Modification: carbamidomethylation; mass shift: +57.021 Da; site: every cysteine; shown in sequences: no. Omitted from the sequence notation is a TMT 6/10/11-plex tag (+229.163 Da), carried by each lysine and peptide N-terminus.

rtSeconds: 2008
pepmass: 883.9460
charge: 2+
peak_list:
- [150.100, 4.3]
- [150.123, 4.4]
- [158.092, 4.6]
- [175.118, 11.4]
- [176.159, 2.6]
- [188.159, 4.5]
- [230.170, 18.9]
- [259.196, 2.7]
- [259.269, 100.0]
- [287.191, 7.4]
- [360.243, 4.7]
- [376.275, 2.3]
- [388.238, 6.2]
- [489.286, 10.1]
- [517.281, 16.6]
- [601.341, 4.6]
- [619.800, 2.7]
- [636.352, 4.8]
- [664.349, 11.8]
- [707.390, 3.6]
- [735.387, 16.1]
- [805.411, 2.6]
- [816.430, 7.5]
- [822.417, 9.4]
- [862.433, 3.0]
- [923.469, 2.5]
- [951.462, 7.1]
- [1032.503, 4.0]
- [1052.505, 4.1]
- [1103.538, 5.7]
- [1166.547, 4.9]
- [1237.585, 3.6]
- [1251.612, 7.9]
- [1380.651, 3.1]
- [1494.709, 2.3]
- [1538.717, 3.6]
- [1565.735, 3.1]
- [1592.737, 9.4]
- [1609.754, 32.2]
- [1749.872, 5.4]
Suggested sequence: GTEFASETNAQQVR - 99%
Calculated monoisotopic mass: 1765.8798 Da
Precursor mass error: -1.3 ppm
Cleavages seen: 11 of 13
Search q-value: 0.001
Protein: Small, acid-soluble spore protein gamma-type (sspE, P07784)
Position in protein: 30-43
Observed mass: 1765.877 Da
Residues the ladder does not order: Q11-V13
What each peak is: 230.17 -> whole tag; 517.28 -> b3; 735.39 -> b5; 664.35 -> b4; 175.12 -> y1; 489.29 -> a3; 822.42 -> b6; 816.43 -> y7; 287.19 -> b1; 951.46 -> b7; 388.24 -> b2; 1103.54 -> y10; 1166.55 -> b9; 636.35 -> a4; 360.24 -> a2; 158.09 -> y1-NH3; 601.34 -> y5; 1052.51 -> b8; 1032.50 -> y9; 707.39 -> a5; 1237.59 -> b10; 259.20 -> a1; 923.47 -> a7

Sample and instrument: The sample material stems from Bacillus subtilis PY79. Conditions of this sample: strain: PY79; material: mature spores; extract: high pH reversed-phase peptide fraction; fraction: 2. Peptides were produced with trypsin as the protease. The mass spectrometer was Orbitrap Fusion.